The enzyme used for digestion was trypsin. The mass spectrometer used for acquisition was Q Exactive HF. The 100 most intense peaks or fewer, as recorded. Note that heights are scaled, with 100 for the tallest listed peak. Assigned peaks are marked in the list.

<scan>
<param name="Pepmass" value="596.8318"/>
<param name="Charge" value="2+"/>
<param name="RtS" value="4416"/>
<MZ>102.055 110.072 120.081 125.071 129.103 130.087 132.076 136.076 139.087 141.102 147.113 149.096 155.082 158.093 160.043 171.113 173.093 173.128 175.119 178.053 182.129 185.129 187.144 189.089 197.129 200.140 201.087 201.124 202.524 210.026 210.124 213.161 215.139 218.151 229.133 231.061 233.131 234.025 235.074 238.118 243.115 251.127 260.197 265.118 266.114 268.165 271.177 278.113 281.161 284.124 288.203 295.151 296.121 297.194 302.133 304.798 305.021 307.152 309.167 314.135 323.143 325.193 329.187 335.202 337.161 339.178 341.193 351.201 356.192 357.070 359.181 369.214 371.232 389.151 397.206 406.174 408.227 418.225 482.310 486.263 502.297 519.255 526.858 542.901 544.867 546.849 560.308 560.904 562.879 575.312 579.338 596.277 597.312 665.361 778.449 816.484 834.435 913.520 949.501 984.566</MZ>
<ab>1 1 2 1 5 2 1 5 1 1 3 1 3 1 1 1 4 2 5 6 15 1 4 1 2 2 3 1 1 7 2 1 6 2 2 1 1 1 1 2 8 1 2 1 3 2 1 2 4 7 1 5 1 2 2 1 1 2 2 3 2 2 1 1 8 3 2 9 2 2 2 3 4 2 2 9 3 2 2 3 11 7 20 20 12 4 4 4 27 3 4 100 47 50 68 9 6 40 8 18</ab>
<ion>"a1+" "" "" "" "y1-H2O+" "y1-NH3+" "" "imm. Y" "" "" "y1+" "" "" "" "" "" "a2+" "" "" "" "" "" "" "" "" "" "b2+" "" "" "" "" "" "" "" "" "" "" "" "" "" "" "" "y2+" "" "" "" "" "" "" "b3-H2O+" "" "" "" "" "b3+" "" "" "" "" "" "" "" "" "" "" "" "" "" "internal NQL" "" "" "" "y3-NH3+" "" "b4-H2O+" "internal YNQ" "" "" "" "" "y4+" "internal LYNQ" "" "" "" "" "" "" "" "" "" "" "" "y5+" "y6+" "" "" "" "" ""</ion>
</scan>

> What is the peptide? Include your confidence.
EATLLYNQLK [0.99]

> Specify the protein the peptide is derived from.
Ysc84 actin-binding domain-containing protein (CHLRE_03g156250v5, A0A2K3DW14), residues 201 to 210.

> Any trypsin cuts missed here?
No.

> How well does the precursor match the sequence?
Theoretical m/z = 596.8322, thus error = -0.7 ppm.

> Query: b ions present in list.
b2 and b3.